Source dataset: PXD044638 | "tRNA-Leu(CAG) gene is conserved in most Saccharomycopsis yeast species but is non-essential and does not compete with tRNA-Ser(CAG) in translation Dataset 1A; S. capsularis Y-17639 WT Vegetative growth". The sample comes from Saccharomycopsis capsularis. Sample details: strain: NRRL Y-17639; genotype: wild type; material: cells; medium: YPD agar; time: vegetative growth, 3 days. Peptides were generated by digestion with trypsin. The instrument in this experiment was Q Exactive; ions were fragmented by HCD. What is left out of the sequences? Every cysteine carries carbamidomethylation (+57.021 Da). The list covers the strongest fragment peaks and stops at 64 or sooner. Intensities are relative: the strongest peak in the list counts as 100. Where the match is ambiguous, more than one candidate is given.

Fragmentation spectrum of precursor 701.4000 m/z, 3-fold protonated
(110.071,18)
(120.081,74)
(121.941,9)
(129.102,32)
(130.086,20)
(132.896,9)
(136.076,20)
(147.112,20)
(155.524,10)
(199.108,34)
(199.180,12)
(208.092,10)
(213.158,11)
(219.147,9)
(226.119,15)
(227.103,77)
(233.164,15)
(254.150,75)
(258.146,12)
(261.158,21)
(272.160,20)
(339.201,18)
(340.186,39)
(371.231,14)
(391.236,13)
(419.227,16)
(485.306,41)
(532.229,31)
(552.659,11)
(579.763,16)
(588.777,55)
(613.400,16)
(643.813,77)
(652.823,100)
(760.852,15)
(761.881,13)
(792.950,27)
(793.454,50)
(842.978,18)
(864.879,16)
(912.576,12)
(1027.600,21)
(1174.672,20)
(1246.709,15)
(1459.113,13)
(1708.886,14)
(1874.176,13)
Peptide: ASLFVPELAFDSLVKPQIK - 99%
Molecular formula: C100H160N22O27
Mass error: -2.0 ppm
Intensity explained: 42%
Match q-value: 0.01
From protein: Dynamin-related GTPase (DASC09_001610, A0AAV5QE43)
Residues: 441-459
Measured neutral mass: 2101.178 Da
Peak annotations:
(110.071,18) = none
(120.081,74) = immonium F
(121.941,9) = none
(129.102,32) = y1-H2O+
(130.086,20) = y1-NH3+
(132.896,9) = none
(136.076,20) = none
(147.112,20) = y1+
(155.524,10) = none
(199.108,34) = none
(199.180,12) = none
(208.092,10) = none
(213.158,11) = none
(219.147,9) = none
(226.119,15) = none
(227.103,77) = none
(233.164,15) = none
(254.150,75) = b3-H2O+
(258.146,12) = none
(261.158,21) = none
(272.160,20) = b3+
(339.201,18) = int(PQI)
(340.186,39) = int(PEL)
(371.231,14) = y3-NH3+
(391.236,13) = none
(419.227,16) = b4+
(485.306,41) = y4+
(532.229,31) = none
(552.659,11) = none
(579.763,16) = none
(588.777,55) = none
(613.400,16) = y5+
(643.813,77) = none
(652.823,100) = none
(760.852,15) = none
(761.881,13) = none
(792.950,27) = y14++
(793.454,50) = y14++ 13C
(842.978,18) = none
(864.879,16) = none
(912.576,12) = y8+
(1027.600,21) = y9+
(1174.672,20) = y10+
(1246.709,15) = none
(1459.113,13) = none
(1708.886,14) = none
(1874.176,13) = none